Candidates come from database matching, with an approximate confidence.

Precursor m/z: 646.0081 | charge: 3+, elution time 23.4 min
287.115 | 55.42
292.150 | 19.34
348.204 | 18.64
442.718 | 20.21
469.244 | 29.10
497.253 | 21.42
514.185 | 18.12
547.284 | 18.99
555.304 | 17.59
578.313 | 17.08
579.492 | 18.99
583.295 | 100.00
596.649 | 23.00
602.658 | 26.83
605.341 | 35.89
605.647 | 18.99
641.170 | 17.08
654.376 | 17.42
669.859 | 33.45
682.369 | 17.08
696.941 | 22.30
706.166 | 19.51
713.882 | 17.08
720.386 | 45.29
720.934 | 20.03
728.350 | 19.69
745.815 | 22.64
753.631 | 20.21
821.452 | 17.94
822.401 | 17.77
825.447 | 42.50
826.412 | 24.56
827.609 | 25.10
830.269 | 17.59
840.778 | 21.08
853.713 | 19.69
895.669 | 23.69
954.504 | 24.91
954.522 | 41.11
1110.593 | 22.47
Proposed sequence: RGASPNVSNVKVETPLHM
Estimated probability: 99%
Modified residues: none
Theoretical neutral mass: 1934.9996 Da
Share of listed intensity explained: 49%
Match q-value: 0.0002
Protein: Ankyrin-1 (Ank1, Q02357)
Residues: 422-439
Organism: Mus musculus
Observed mass: 1935.002 Da
Order not shown by the fragments: R1-P5, S8-V10, P15-L16, H17-M18
Peak identities:
- y2 +HM, 287.115
- y4 +PL, 497.253
- y7 +VET, 826.412
- y8 +K, 954.504
- b5, 469.244
- b6 +N, 583.295
- b6^2, 292.150
- b7 +V, 682.369
- b11, 1110.593
- b12^2 +V, 605.341
- b13^2 +E, 669.859
- b14^2 +T, 720.386
- b16^2 +PL, 825.447
- b11-17^2, 547.284
- int(PLH), 348.204

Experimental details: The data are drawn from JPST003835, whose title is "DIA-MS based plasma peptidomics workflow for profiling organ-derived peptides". The sample material stems from Mus musculus. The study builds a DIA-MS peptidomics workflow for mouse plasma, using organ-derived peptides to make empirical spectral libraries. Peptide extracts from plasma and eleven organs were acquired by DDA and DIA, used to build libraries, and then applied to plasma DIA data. No enzymatic digestion preceded the measurement of these peptides. Acquisition was done on timsTOF HT.